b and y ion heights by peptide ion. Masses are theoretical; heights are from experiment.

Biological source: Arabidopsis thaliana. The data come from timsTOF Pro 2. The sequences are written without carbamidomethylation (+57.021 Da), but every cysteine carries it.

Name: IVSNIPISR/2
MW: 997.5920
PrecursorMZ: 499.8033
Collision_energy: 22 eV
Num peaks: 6
414.235 904 b4
472.288 999 y4
585.372 481 y5
699.415 387 y6
786.447 817 y7
885.515 394 y8

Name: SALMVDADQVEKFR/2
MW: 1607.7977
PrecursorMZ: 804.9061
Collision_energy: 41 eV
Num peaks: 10
403.201 855 b4
450.282 900 y3
579.325 835 y4
803.360 736 b8
806.452 966 y6
921.479 486 y7
992.516 743 y8
1107.543 999 y9
1206.611 447 y10
1337.652 670 y11

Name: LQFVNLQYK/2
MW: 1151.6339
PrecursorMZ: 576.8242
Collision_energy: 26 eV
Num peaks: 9
310.176 655 y2
389.218 727 b3
438.235 927 y3
602.330 591 b5
665.362 719 y5
715.414 655 b6
764.430 751 y6
911.499 999 y7
1039.557 831 y8

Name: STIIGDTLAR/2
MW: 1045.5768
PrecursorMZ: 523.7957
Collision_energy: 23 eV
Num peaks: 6
302.171 660 b3
359.240 690 y3
460.288 623 y4
632.336 684 y6
745.420 999 y7
858.504 484 y8

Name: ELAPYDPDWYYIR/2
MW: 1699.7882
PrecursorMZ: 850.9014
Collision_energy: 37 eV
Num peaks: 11
314.171 527 b3
574.287 805 b5
614.330 583 y4
689.314 703 b6
800.409 851 y5
915.436 999 y6
1012.489 564 y7
1087.473 620 b9
1127.516 740 y8
1387.632 564 y10
1458.669 435 y11

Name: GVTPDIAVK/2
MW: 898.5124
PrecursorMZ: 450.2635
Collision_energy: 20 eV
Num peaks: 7
258.145 170 b3
317.218 218 y3
430.302 147 y4
545.329 135 y5
642.382 999 y6
743.430 846 y7
753.414 132 b8

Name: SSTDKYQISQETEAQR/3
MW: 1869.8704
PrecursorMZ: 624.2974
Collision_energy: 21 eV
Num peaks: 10
302.656 704 y5^2
374.215 556 y3
462.227 789 b8^2
505.743 999 b9^2
604.305 522 y5
634.294 568 b11^2
733.348 324 y6
810.363 397 b7
848.910 562 y14^2
948.438 324 y8

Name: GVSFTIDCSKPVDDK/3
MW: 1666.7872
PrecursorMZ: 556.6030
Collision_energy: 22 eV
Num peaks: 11
377.167 480 y3
474.726 684 y8^2
492.245 485 b5
548.261 634 b10^2
573.288 175 y5
639.306 999 y11^2
712.840 105 y12^2
756.356 649 y13^2
788.415 265 y7
948.445 245 y8
1063.472 500 y9

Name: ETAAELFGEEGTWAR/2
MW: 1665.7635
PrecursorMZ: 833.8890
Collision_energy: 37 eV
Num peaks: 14
373.172 727 b4
502.214 632 b5
533.283 999 y4
590.305 911 y5
615.298 896 b6
719.347 242 y6
762.367 411 b7
819.388 903 b8
905.411 683 y8
1052.480 529 y9
1165.564 397 y10
1294.606 448 y11
1365.643 404 y12
1436.680 536 y13

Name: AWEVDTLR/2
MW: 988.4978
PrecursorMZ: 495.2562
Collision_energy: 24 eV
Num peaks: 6
258.124 515 b2
389.251 302 y3
504.278 386 y4
603.346 608 y5
732.389 999 y6
918.468 49 y7

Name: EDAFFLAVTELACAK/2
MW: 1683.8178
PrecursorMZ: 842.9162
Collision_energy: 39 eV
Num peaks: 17
245.077 360 b2
316.114 259 b3
378.181 587 y3
449.218 449 y4
463.182 518 b4
562.302 560 y5
610.251 999 b5
691.344 275 y6
723.335 465 b6
792.392 682 y7
794.372 100 b7
891.460 555 y8
893.440 380 b8
962.498 983 y9
1075.582 328 y10
1222.650 360 y11
1369.718 365 y12